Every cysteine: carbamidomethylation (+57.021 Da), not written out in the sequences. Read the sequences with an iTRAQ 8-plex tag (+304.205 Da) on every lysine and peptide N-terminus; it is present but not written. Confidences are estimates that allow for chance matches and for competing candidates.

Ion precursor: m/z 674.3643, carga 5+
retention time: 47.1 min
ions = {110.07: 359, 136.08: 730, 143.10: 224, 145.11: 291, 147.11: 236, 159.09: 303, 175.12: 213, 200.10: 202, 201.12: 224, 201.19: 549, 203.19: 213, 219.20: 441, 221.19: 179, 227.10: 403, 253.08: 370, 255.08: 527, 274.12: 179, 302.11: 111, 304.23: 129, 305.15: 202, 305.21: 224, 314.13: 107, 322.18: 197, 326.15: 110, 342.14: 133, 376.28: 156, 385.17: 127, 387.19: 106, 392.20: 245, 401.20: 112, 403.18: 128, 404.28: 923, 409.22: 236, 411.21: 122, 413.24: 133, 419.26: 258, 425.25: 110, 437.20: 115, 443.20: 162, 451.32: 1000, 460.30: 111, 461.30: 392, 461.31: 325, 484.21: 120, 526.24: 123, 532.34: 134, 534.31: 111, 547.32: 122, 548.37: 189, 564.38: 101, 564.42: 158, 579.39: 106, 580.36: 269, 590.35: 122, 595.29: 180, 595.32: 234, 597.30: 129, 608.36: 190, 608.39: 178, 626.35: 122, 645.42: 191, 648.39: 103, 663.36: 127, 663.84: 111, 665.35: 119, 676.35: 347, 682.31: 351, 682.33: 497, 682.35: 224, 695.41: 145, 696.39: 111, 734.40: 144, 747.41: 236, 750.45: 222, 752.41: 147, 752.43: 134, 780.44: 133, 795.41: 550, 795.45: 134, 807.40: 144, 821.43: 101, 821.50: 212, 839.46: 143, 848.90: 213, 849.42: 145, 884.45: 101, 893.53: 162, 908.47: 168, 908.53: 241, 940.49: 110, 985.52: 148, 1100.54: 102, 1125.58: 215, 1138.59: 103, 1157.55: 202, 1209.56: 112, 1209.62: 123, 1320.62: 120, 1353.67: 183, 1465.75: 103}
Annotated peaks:
y1	451.32
y4	750.45
y5	821.50
b1	419.26
b2	547.32
b3	676.35
b5	884.45
b6	985.52
b7	1100.54
b8	1157.55
b10	1353.67
b13(2+)	848.90
imm. H	110.07
Likeliest peptide: NQEAHTN[Deamidated]GPVLDDVLLADPEIADAIK [leaning, 80%]

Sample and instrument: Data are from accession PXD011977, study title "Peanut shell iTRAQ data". The sample was obtained from Arachis hypogaea. Sample conditions: run type: fraction series; material: shell; extract: high-pH reversed-phase peptide fraction; itraq channels: mixed treatment conditions. The proteins underwent trypsin digestion. The data come from TripleTOF 5600.